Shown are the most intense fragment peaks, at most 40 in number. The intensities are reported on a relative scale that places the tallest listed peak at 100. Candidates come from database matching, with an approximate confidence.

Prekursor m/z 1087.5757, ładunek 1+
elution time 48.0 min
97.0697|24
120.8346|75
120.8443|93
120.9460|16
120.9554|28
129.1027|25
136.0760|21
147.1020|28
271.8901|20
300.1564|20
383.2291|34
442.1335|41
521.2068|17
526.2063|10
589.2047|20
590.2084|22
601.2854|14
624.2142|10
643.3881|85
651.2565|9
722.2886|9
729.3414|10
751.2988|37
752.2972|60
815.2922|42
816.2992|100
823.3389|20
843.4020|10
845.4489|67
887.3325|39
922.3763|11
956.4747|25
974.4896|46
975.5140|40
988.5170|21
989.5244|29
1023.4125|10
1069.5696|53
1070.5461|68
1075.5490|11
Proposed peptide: IESDRQNLL (confidence 99%)
Mods: none
Formula: C45H78N14O17
Backbone bonds with an ion: 7 of 8
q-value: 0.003
Protein match: Borealin (CDCA8, Q53HL2)
Measured neutral mass: 1086.568 Da
Peak labels: 643.3881 (y(5)) | 845.4489 (y(7)) | 974.4896 (y(8)) | 601.2854 (b(5)) | 729.3414 (b(6)) | 843.4020 (b(7)) | 956.4747 (b(8)) | 1069.5696 (parent-H2O) | 1070.5461 (parent-NH3)

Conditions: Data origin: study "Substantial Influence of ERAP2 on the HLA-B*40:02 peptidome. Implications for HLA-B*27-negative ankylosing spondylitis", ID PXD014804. Sampled organism(s): Homo sapiens. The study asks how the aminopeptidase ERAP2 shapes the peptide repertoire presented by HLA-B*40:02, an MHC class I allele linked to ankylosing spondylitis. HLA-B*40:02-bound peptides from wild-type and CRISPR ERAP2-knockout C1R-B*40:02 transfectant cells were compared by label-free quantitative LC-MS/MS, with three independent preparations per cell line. Experimental condition: strain: HMy2.C1R transfected with HLA-B*40:02; material: B lymphoblastoid cells; extract: HLA class I-bound peptides (W6/32 immunoaffinity, acid elution). The samples were not digested with a protease. Which instrument and fragmentation? Q Exactive and HCD.